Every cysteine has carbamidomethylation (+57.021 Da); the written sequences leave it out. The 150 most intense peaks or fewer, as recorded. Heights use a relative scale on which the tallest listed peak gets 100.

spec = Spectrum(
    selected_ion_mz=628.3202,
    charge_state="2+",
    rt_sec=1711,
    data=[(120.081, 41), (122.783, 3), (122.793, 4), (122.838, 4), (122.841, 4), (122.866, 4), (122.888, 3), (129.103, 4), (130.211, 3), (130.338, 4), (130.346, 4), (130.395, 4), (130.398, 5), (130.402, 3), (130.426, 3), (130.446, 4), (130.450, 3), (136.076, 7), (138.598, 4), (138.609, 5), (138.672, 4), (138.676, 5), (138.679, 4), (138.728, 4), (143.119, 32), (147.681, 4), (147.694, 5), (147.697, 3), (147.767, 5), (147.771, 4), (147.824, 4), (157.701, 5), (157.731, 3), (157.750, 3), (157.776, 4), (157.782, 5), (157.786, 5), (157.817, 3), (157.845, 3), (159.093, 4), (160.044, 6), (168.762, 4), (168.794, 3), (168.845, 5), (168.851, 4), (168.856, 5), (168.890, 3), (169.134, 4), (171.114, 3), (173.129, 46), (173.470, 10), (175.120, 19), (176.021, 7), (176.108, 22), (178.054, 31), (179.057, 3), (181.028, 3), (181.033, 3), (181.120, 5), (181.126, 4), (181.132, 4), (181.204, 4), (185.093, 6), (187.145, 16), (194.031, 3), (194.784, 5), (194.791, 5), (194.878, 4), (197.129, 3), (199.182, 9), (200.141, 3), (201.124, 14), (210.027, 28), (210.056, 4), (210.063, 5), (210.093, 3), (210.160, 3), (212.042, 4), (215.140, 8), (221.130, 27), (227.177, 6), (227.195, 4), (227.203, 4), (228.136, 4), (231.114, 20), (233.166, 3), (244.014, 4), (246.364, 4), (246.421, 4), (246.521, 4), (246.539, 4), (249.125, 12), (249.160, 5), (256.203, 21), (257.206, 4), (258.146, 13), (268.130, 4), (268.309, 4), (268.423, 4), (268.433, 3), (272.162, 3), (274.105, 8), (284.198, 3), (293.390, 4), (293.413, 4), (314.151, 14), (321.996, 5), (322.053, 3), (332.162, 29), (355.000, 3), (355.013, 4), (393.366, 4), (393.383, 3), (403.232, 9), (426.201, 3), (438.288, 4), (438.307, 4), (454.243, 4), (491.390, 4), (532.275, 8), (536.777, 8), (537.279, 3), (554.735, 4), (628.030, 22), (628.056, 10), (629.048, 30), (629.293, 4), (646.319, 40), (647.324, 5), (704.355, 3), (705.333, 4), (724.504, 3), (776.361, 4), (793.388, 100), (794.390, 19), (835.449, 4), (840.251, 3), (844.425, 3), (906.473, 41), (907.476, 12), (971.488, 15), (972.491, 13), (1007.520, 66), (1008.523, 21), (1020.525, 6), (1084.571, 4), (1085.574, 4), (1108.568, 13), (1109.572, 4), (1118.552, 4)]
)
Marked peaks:
120.08 → imm F
175.12 → y1
187.15 → int(TL-CO)
197.13 → int(TL-H2O)
215.14 → int(TL)
221.13 → a2
231.11 → b2-H2O
249.13 → b2
332.16 → b3-H2O
403.23 → y3
532.28 → y4
646.32 → y5
647.32 → y5 13C
776.36 → y6-NH3
793.39 → y6
794.39 → y6 13C
906.47 → y7
907.48 → y7 13C
1007.52 → y8
1008.52 → y8 13C
1108.57 → y9
1109.57 → y9 13C
Assignment: FTTLFNELDR
Conf.: 99%
Molecular formula: C57H86N14O18; Precursor error: +1.1 ppm; Backbone bonds with an ion: 8 of 9; Measured neutral mass: 1254.626 Da; Residues whose order the peaks leave open: L8-D9

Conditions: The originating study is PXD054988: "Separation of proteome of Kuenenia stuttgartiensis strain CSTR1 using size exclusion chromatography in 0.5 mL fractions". Sample from Candidatus Kuenenia stuttgartensis. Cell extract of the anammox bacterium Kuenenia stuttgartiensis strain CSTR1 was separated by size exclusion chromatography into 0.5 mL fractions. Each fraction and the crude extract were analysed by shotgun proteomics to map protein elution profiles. Sample details: run type: fraction series; strain: CSTR1; material: cell extract; extract: size exclusion fraction F4 (0.5 mL); fraction: F4. The digesting enzyme was trypsin. These are HCD spectra acquired on Orbitrap Fusion.